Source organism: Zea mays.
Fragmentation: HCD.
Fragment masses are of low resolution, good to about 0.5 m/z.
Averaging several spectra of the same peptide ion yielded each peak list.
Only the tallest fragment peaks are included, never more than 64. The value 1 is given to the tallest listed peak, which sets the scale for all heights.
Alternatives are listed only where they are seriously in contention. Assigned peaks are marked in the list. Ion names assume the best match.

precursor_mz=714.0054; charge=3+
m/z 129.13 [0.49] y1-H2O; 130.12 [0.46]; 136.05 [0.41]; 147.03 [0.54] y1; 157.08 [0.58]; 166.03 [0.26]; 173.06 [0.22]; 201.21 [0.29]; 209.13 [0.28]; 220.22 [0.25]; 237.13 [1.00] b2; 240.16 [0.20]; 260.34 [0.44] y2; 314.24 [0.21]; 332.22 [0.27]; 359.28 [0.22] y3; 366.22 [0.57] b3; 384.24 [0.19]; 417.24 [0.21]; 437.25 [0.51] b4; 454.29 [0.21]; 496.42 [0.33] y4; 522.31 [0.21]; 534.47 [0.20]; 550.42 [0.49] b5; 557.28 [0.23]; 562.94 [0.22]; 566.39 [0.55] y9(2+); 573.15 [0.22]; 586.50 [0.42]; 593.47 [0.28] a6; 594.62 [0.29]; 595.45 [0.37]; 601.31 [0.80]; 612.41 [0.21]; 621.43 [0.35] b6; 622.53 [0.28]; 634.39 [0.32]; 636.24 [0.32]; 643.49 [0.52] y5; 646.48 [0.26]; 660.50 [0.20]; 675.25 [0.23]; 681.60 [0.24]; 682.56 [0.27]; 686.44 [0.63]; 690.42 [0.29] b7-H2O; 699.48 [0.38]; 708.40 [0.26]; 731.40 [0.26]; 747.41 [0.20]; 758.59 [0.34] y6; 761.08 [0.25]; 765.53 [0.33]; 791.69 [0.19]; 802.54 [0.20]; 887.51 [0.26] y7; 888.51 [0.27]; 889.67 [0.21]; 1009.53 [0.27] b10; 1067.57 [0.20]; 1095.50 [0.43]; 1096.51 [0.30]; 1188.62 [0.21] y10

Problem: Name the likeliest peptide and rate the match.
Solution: VHEAIASEDGPM(+15.99)EDFHVLK
P(correct): 99%

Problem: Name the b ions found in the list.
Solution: b2, b3, b4, b5, b6 and b10.